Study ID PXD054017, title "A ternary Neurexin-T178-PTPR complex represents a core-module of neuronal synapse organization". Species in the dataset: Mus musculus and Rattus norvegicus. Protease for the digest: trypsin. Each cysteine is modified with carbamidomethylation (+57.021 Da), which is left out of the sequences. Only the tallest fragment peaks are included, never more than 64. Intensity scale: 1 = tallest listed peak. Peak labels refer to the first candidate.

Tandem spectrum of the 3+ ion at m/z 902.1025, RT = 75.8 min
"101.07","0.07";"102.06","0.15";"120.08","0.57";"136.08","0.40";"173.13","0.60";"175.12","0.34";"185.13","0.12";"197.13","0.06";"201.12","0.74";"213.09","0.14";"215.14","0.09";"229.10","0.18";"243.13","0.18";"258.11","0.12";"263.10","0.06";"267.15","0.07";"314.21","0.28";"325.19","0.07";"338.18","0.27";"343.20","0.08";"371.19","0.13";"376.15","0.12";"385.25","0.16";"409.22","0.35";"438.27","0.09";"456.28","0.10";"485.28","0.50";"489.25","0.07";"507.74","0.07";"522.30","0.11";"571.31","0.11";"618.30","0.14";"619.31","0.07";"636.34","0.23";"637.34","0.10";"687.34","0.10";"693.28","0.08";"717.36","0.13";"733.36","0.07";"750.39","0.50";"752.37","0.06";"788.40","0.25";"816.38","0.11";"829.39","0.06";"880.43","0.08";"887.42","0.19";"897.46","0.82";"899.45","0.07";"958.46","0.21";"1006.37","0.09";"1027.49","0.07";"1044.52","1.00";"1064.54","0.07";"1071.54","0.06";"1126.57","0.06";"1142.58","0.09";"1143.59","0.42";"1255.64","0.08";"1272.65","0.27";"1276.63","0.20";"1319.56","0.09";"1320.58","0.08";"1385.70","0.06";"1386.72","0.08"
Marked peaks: y(1) at 175.12 | y(2) at 338.18 | y(3) at 409.22 | y(4) at 522.30 | y(5) at 636.34 | y(6) at 750.39 | y(7) at 897.46 | y(8) at 1044.52 | y(9) at 1143.59 | y(10) at 1272.65 | y(11) at 1385.70 | b(2) at 201.12 | b(3) at 314.21 | b(4) at 385.25 | b(5) at 456.28 | b(6) at 571.31 | b(12) at 1319.56 | y(5)-17 at 619.31 | y(6)-17 at 733.36 | y(7)-17 at 880.43 | y(8)-17 at 1027.49 | y(9)-17 at 1126.57 | b(5)-18 at 438.27 | a(2) at 173.13 | internal IA at 185.13 | internal EL-28 at 215.14 | internal EL at 243.13 | internal QE at 258.11 | internal DF at 263.10 | internal QEL at 371.19 | Imm-Q at 101.07 | Imm-E at 102.06 | Imm-F at 120.08 | Imm-Y at 136.08
Proposed peptide: TVIAADFDNDQELEVFFNNIAYR (prob. 0.99)
PTMs: none
Formula: C122H178N30O40
Intensity explained: 71%
Bond coverage: 16 of 22
Measured neutral mass: 2703.286 Da
Residues whose order the peaks leave open: T1-V2, F7-E12